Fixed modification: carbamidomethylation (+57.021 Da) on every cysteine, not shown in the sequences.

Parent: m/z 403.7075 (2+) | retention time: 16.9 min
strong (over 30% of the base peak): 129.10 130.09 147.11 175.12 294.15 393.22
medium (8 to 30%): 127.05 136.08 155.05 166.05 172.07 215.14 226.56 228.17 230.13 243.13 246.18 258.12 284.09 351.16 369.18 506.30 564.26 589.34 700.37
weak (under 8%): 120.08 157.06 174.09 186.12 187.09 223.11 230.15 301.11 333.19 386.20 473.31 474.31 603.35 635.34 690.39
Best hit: GNEIVKM[Oxidation], probability 99%
Modifications: oxidation on M7 | Monoisotopic mass: 805.4004 Da | Matched intensity: 24% | Protein match: Arginine--tRNA ligase (argS, H9UA12) | Precursor neutral mass: 805.400 Da | Termini: one end was not made by the enzyme | Residues whose order the peaks leave open: G1-N2
Peaks accounted for: 155.05 is b2-17, 166.05 is y1, 172.07 is b2, 230.15 is y2-64, 284.09 is b3-17, 294.15 is y2, 301.11 is b3, 393.22 is y3, 506.30 is y4, 635.34 is y5

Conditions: The biological material was derived from Fervidobacterium pennivorans DSM 9078. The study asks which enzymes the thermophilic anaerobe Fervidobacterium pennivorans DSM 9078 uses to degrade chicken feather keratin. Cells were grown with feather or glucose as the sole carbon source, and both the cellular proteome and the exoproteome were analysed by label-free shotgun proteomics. The sample: strain: DSM 9078; genome: CP003260. Digestion: trypsin. The instrument was Orbitrap Exploris 480.